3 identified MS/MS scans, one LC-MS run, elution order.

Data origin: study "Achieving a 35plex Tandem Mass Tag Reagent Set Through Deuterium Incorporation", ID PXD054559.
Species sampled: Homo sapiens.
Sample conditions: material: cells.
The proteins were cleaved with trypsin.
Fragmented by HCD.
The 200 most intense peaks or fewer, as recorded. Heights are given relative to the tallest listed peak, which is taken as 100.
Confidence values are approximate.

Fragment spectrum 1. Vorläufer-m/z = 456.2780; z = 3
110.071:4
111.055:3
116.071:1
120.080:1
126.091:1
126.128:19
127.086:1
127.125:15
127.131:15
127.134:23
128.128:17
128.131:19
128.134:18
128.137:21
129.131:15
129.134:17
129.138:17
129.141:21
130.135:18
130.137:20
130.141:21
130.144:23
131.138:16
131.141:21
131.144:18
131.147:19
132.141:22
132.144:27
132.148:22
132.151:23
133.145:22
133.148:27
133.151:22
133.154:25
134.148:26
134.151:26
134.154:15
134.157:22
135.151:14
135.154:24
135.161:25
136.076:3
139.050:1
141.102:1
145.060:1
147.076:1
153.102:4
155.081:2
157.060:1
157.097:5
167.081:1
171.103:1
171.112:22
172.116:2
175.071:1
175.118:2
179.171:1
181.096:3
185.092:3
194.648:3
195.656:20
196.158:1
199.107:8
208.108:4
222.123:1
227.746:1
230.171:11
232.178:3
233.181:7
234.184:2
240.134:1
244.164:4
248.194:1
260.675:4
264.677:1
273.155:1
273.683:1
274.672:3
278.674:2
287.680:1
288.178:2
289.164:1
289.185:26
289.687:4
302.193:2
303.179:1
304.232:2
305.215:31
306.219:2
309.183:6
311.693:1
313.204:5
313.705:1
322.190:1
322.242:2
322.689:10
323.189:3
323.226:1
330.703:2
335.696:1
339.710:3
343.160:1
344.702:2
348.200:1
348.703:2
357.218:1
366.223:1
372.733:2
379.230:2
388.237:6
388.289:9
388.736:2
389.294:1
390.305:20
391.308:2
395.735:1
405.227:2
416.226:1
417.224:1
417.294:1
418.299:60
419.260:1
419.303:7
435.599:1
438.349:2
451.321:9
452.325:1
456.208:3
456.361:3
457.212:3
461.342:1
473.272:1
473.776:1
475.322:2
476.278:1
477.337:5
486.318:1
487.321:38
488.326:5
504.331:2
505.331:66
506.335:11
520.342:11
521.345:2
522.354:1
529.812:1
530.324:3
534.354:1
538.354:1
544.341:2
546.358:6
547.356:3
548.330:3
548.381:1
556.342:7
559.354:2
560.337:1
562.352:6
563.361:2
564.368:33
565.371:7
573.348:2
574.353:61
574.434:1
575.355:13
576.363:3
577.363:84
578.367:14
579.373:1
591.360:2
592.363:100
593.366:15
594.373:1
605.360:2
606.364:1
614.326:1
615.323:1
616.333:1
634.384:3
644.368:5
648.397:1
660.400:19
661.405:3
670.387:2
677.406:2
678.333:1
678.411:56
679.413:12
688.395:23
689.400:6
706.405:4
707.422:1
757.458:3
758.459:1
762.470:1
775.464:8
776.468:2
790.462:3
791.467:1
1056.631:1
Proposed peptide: [TMTpro]-ISSPTGS[Dehydrated]K[TMTpro]
Confidence: highly likely, 90%
Labelled peaks:
451.321 y1
520.342 y2
260.675 y2++
577.363 y3
289.185 y3++
678.411 y4
339.710 y4++
775.464 y5
388.237 y5++
418.299 b1
505.331 b2
592.363 b3
790.462 b5
559.354 y3-H2O
560.337 y3-NH3
660.400 y4-H2O
330.703 y4-H2O++
757.458 y5-H2O
379.230 y5-H2O++
487.321 b2-H2O
574.353 b3-H2O
390.305 a1
477.337 a2
564.368 a3
762.470 a5
147.076 internal-SS-CO
157.060 internal-SS-H2O
157.097 internal-SP-CO
167.081 internal-SP-H2O
171.112 internal-PT-CO
175.071 internal-SS
181.096 internal-PT-H2O
185.092 internal-SP
199.107 internal-PT
343.160 internal-SPTG
305.215 whole tag
126.128 tag reporter
127.125 tag reporter
127.131 tag reporter
127.134 tag reporter
128.128 tag reporter
128.131 tag reporter
128.134 tag reporter
128.137 tag reporter
129.131 tag reporter
129.134 tag reporter
129.138 tag reporter
129.141 tag reporter
130.135 tag reporter
130.137 tag reporter
130.141 tag reporter
130.144 tag reporter
131.138 tag reporter
131.141 tag reporter
131.144 tag reporter
131.147 tag reporter
132.141 tag reporter
132.144 tag reporter
132.148 tag reporter
132.151 tag reporter
133.145 tag reporter
133.148 tag reporter
133.151 tag reporter
133.154 tag reporter
134.148 tag reporter
134.151 tag reporter
134.154 tag reporter
134.157 tag reporter
135.151 tag reporter
135.154 tag reporter
135.161 tag reporter
172.116 internal-PT-CO isotope
289.687 y3++ isotope
306.219 whole tag isotope
388.736 y5++ isotope
391.308 a1 isotope
419.303 b1 isotope
452.325 y1 isotope
488.326 b2-H2O isotope
506.335 b2 isotope
521.345 y2 isotope
565.371 a3 isotope
575.355 b3-H2O isotope
576.363 b3-H2O 2nd isotope
578.367 y3 isotope
579.373 y3 2nd isotope
593.366 b3 isotope
594.373 b3 2nd isotope
661.405 y4-H2O isotope
679.413 y4 isotope
758.459 y5-H2O isotope
776.468 y5 isotope
791.467 b5 isotope

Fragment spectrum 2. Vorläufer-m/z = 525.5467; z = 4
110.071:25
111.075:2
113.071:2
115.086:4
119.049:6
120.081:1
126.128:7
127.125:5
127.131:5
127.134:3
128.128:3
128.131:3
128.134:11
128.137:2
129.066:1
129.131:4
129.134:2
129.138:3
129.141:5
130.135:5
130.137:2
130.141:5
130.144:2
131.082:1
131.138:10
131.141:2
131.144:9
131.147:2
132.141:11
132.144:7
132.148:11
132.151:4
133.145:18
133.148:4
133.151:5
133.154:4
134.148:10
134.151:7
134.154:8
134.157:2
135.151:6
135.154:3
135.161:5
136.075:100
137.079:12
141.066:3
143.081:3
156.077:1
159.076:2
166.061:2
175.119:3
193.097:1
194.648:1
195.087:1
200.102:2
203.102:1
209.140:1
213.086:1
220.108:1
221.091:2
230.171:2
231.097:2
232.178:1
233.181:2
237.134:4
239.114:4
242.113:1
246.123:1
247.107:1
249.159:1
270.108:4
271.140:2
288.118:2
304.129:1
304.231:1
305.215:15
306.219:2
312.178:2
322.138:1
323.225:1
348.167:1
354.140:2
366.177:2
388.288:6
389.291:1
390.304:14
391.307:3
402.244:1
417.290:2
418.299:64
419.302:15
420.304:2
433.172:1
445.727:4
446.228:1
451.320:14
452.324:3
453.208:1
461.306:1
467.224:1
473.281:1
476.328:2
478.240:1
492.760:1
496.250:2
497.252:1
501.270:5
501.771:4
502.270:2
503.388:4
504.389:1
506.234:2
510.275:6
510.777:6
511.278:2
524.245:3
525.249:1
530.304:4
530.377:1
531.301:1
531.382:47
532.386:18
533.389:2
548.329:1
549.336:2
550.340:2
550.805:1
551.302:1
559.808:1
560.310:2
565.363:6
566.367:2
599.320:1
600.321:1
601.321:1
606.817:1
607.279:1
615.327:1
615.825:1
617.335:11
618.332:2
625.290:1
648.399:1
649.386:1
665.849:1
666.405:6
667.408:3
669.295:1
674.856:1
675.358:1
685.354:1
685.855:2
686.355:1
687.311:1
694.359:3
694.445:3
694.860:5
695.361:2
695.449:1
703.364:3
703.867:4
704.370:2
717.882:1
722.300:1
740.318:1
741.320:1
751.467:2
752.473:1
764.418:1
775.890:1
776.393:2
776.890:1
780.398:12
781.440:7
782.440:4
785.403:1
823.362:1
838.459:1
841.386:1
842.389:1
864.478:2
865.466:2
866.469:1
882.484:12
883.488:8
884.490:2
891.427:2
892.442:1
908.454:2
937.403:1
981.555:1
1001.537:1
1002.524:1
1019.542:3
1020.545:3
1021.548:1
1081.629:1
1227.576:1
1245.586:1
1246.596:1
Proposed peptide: [TMTpro]-LLYGTEVHTDTNK[TMTpro]
Confidence: almost certain, 99%
Labelled peaks:
451.320 y1
565.363 y2
666.405 y3
781.440 y4
882.484 y5
1019.542 y6
510.275 y6++
559.808 y7++
674.856 y9++
703.364 y10++
418.299 b1
531.382 b2
694.445 b3
751.467 b4
981.555 b6
648.399 y3-H2O
649.386 y3-NH3
764.418 y4-NH3
864.478 y5-H2O
865.466 y5-NH3
1001.537 y6-H2O
1002.524 y6-NH3
501.270 y6-H2O++
550.805 y7-H2O++
551.302 y7-NH3++
615.327 y8-H2O++
665.849 y9-H2O++
694.359 y10-H2O++
775.890 y11-H2O++
390.304 a1
503.388 a2
131.082 internal-GT-CO
141.066 internal-GT-H2O
159.076 internal-GT
193.097 internal-YG-CO
203.102 internal-TE-CO
209.140 internal-VH-CO
213.086 internal-TE-H2O
221.091 internal-YG
231.097 internal-TE
237.134 internal-VH
239.114 internal-HT
270.108 internal-GTE-H2O
288.118 internal-GTE
304.129 internal-YGT-H2O
322.138 internal-YGT
348.167 internal-EVH-H2O
354.140 internal-HTD
366.177 internal-EVH
453.208 internal-VHTD
467.224 internal-TEVH
110.071 imm. H
136.075 imm. Y
305.215 whole tag
126.128 tag reporter
127.125 tag reporter
127.131 tag reporter
127.134 tag reporter
128.128 tag reporter
128.131 tag reporter
128.134 tag reporter
128.137 tag reporter
129.131 tag reporter
129.134 tag reporter
129.138 tag reporter
129.141 tag reporter
130.135 tag reporter
130.137 tag reporter
130.141 tag reporter
130.144 tag reporter
131.138 tag reporter
131.141 tag reporter
131.144 tag reporter
131.147 tag reporter
132.141 tag reporter
132.144 tag reporter
132.148 tag reporter
132.151 tag reporter
133.145 tag reporter
133.148 tag reporter
133.151 tag reporter
133.154 tag reporter
134.148 tag reporter
134.151 tag reporter
134.154 tag reporter
134.157 tag reporter
135.151 tag reporter
135.154 tag reporter
135.161 tag reporter
111.075 imm. H isotope
137.079 imm. Y isotope
306.219 whole tag isotope
391.307 a1 isotope
419.302 b1 isotope
420.304 b1 2nd isotope
452.324 y1 isotope
501.771 y6-H2O++ isotope
502.270 y6-H2O++ 2nd isotope
504.389 a2 isotope
510.777 y6++ isotope
511.278 y6++ 2nd isotope
532.386 b2 isotope
533.389 b2 2nd isotope
566.367 y2 isotope
615.825 y8-H2O++ isotope
667.408 y3 isotope
675.358 y9++ isotope
694.860 y10-H2O++ isotope
695.361 y10-H2O++ 2nd isotope
695.449 b3 isotope
703.867 y10++ isotope
704.370 y10++ 2nd isotope
752.473 b4 isotope
782.440 y4 isotope
866.469 y5-NH3 isotope
883.488 y5 isotope
884.490 y5 2nd isotope
1020.545 y6 isotope
1021.548 y6 2nd isotope

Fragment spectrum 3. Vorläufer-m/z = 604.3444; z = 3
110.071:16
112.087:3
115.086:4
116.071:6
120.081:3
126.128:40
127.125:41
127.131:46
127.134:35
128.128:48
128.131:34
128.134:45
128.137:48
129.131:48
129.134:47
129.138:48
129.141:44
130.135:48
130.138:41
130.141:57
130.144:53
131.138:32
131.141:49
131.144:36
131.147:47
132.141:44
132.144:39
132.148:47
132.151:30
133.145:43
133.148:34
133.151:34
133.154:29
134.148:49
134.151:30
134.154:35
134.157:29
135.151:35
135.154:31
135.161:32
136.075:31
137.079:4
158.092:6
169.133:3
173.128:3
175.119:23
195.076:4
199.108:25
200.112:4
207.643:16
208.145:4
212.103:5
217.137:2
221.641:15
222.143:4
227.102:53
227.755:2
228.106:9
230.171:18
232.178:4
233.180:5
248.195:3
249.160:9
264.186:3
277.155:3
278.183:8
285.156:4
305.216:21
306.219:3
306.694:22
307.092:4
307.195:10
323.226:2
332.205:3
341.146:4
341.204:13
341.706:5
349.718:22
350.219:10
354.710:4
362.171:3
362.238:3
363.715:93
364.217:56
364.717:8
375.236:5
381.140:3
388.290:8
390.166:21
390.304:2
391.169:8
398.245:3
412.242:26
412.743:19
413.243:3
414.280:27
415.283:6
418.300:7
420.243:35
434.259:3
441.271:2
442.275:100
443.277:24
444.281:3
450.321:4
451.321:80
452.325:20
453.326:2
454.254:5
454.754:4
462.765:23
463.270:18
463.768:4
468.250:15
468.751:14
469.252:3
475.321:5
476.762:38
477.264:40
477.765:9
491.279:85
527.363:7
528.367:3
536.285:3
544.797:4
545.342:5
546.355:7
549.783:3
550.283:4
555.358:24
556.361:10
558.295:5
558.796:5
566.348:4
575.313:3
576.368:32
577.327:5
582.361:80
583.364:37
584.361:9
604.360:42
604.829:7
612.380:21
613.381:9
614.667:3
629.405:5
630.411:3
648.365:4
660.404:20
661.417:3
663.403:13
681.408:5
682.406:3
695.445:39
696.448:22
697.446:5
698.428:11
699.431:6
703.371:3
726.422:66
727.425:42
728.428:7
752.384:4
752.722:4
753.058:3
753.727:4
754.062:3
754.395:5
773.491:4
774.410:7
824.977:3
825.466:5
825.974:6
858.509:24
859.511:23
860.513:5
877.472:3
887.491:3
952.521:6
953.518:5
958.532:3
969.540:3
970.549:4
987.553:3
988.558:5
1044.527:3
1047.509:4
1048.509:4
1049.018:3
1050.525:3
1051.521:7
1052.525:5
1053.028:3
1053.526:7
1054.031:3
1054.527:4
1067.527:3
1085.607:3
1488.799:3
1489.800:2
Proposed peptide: [TMTpro]-HIGNPEYLMK[TMTpro] with an M+1 precursor
Confidence: almost certain, 99%
Labelled peaks:
451.321 y1
582.361 y2
695.445 y3
858.509 y4
987.553 y5
442.275 b1
221.641 b1++
555.358 b2
278.183 b2++
612.380 b3
306.694 b3++
726.422 b4
363.715 b4++
412.242 b5++
952.521 b6
476.762 b6++
558.295 b7++
969.540 y5-H2O
354.710 b4-H2O++
468.250 b6-NH3++
549.783 b7-NH3++
414.280 a1
527.363 a2
698.428 a4
199.108 internal-PE-CO
212.103 internal-NP
227.102 internal-PE
249.160 internal-YL-CO
277.155 internal-YL
285.156 internal-IGN
341.146 internal-NPE
390.166 internal-PEY
110.071 imm. H
136.075 imm. Y
305.216 whole tag
126.128 tag reporter
127.125 tag reporter
127.131 tag reporter
127.134 tag reporter
128.128 tag reporter
128.131 tag reporter
128.134 tag reporter
128.137 tag reporter
129.131 tag reporter
129.134 tag reporter
129.138 tag reporter
129.141 tag reporter
130.135 tag reporter
130.138 tag reporter
130.141 tag reporter
130.144 tag reporter
131.138 tag reporter
131.141 tag reporter
131.144 tag reporter
131.147 tag reporter
132.141 tag reporter
132.144 tag reporter
132.148 tag reporter
132.151 tag reporter
133.145 tag reporter
133.148 tag reporter
133.151 tag reporter
133.154 tag reporter
134.148 tag reporter
134.151 tag reporter
134.154 tag reporter
134.157 tag reporter
135.151 tag reporter
135.154 tag reporter
135.161 tag reporter
137.079 imm. Y isotope
200.112 internal-PE-CO isotope
222.143 b1++ isotope
228.106 internal-PE isotope
306.219 whole tag isotope
307.195 b3++ isotope
364.217 b4++ isotope
364.717 b4++ 2nd isotope
391.169 internal-PEY isotope
412.743 b5++ isotope
413.243 b5++ 2nd isotope
415.283 a1 isotope
443.277 b1 isotope
444.281 b1 2nd isotope
452.325 y1 isotope
453.326 y1 2nd isotope
468.751 b6-NH3++ isotope
469.252 b6-NH3++ 2nd isotope
477.264 b6++ isotope
477.765 b6++ 2nd isotope
528.367 a2 isotope
550.283 b7-NH3++ isotope
556.361 b2 isotope
558.796 b7++ isotope
583.364 y2 isotope
613.381 b3 isotope
696.448 y3 isotope
697.446 y3 2nd isotope
699.431 a4 isotope
727.425 b4 isotope
728.428 b4 2nd isotope
859.511 y4 isotope
860.513 y4 2nd isotope
953.518 b6 isotope
970.549 y5-H2O isotope
988.558 y5 isotope